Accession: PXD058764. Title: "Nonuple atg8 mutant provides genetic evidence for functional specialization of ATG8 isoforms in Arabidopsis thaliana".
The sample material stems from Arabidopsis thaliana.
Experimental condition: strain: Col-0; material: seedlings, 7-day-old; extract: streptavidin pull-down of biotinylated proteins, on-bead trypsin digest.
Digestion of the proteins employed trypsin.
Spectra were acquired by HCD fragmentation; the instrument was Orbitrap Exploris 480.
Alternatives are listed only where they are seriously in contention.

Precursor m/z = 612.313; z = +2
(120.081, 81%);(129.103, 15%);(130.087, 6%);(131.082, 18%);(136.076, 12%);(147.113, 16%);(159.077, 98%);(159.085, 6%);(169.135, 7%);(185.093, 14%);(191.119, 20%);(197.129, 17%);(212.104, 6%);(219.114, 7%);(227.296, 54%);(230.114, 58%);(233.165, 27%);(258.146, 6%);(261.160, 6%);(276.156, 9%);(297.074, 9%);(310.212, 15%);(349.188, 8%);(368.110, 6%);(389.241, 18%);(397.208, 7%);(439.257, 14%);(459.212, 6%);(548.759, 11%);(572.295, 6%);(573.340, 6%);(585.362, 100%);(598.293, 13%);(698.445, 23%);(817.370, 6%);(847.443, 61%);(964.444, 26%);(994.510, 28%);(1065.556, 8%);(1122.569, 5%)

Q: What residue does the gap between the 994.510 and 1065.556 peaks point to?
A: Measured gap 71.046 versus residue mass 71.037: a match to alanine (A).

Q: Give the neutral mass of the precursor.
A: First m/z − 1.00728, then × 2: 1222.611 Da.

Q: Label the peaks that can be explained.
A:
y1 +K	147.113
y2 +E	276.156
y3 +L	389.241
y5 +PV	585.362
y6 +I	698.445
y7 +C(mmts)	847.443
y8 +F	994.510
y9 +A	1065.556
y10 +G	1122.569
b2 +TG	159.077
b3 +A	230.114
y1-H2O	129.103
y1-NH3	130.087
y2-H2O	258.146
b3-H2O	212.104
b8-H2O	817.370
a2	131.082
int(PV-CO)	169.135
int(AF-CO)	191.119
int(PV)	197.129
int(AF)	219.114
int(FC(mmts))	297.074
int(IPV)	310.212
int(AFC(mmts))	368.110
int(PVLE)	439.257
int(C(mmts)IPV)	459.212
Imm-F	120.081

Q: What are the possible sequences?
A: TGAFC(mmts)IPVLEK, 99%

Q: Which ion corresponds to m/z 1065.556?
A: Peak at m/z 1065.556, assigned y9: the last 9 residues (AFCIPVLEK), charge 1+.